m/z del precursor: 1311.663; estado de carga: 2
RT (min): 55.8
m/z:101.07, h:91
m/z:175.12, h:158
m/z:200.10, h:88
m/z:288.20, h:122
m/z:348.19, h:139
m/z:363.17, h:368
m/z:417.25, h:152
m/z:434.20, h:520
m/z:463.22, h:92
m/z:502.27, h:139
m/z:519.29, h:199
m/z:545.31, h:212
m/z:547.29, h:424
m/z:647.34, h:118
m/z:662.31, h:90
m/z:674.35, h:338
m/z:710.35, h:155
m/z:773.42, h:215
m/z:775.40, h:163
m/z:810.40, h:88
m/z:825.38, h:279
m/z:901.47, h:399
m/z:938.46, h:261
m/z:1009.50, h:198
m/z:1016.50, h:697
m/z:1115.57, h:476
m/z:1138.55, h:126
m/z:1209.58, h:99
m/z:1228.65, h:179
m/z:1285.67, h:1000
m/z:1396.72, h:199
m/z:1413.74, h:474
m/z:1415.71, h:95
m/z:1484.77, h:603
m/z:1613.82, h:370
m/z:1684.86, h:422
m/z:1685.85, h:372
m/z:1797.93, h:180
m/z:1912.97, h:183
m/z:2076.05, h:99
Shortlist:
  YAQALYDLAEAQGLVDQVEQELR | 99%
Mods: none
Calculated monoisotopic mass: 2621.2973 Da
Explained intensity: 90%
Cleavages seen: 20 of 22
Protein match: ATP synthase subunit delta (atpH, A0A1M6HNW3)
Order not shown by the fragments: Y1-Q3
Peaks accounted for: 101.07 -> Q immonium, 175.12 -> y1, 200.10 -> internal AQ, 288.20 -> y2, 348.19 -> internal ALY, 363.17 -> b3, 417.25 -> y3, 434.20 -> b4, 463.22 -> internal ALYD, 519.29 -> a5, 545.31 -> y4, 547.29 -> b5, 674.35 -> y5, 710.35 -> b6, 773.42 -> y6, 825.38 -> b7, 901.47 -> y7, 938.46 -> b8, 1009.50 -> b9, 1016.50 -> y8, 1115.57 -> y9, 1138.55 -> b10, 1209.58 -> b11, 1228.65 -> y10, 1285.67 -> y11, 1396.72 -> y12-NH3, 1413.74 -> y12, 1484.77 -> y13, 1613.82 -> y14, 1684.86 -> y15, 1797.93 -> y16, 1912.97 -> y17, 2076.05 -> y18

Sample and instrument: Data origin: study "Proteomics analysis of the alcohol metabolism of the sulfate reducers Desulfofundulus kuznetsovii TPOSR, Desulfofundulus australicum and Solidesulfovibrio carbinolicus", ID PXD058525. Sample details: organism: Desulfofundulus kuznetsovii; strain: TPOSR; material: cells; genotype: wild type; treatment: electron donor: butanol; dose: 5 mM; medium: sulfate basal medium with cobalt and vitamin B12; time: mid-exponential phase; setting: 55 °C. Cleavage enzyme: trypsin. Fragmentation was carried out by HCD, with Orbitrap Exploris 480 as the instrument.